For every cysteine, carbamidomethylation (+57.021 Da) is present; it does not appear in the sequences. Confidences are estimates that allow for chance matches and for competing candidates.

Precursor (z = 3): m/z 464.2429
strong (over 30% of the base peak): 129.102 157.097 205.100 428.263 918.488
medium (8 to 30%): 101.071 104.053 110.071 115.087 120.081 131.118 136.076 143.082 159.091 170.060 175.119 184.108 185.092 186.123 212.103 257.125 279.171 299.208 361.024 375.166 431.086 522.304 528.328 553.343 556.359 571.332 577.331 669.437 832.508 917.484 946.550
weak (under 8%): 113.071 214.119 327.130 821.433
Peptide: TMDPNYIKPVGR
Conf.: almost certain
Alternative assignments: none close
Modified residues: none; Formula: C61H99N17O18S; Error: -0.4 ppm; Matched intensity: 30%; Bond coverage: 7 of 11; Species: Dreissena polymorpha; Stretches of unproven order: T1-D3, P9-G11
What each peak is: 175.119 -> y1, 428.263 -> y4, 556.359 -> y5, 669.437 -> y6, 832.508 -> y7, 946.550 -> y8, 522.304 -> y9^2, 205.100 -> a2, 327.130 -> DPN internal, 375.166 -> PNY internal, 104.053 -> imm M, 136.076 -> imm Y

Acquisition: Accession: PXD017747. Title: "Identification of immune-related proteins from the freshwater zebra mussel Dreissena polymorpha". Species: Dreissena polymorpha. The peptides come from proteins digested with trypsin. The instrument was Q Exactive HF.